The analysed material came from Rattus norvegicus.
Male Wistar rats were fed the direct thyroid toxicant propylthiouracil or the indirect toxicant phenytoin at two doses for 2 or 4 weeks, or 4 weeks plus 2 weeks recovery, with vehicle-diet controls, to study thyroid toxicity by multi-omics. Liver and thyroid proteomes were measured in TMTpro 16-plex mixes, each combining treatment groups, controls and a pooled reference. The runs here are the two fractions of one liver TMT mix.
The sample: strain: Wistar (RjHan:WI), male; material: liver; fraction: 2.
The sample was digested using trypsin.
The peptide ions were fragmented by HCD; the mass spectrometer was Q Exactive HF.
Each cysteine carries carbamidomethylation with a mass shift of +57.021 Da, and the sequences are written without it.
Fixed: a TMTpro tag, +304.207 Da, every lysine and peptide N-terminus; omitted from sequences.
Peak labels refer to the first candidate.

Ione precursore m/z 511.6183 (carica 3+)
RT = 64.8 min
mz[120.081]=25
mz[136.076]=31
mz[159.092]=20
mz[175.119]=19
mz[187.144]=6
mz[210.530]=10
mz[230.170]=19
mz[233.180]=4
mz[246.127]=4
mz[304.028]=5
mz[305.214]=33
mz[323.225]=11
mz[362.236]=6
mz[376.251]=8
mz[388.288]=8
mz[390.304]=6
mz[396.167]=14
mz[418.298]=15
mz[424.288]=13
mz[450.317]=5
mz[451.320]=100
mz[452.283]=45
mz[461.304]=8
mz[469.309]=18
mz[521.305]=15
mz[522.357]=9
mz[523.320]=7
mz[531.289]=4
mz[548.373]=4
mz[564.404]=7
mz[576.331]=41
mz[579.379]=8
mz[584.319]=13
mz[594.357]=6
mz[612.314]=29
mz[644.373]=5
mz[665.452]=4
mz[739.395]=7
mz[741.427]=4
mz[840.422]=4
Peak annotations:
451.320 → y1
522.357 → y2
579.379 → y3
452.283 → b1
612.314 → b2
840.422 → b4
424.288 → a1
584.319 → a2
120.081 → immonium F
305.214 → tag ion
Shortlist:
1. FCLDNGAK [99%]
PTMs: only the fixed ones
Formula: C55[13C]14H111N13[15N]4O19S
Monoisotopic mass: 1531.8314 Da
Intensity explained: 46%
Protein's organism: Rattus norvegicus
Precursor neutral mass: 1531.833 Da
Stretches of unproven order: L3-D4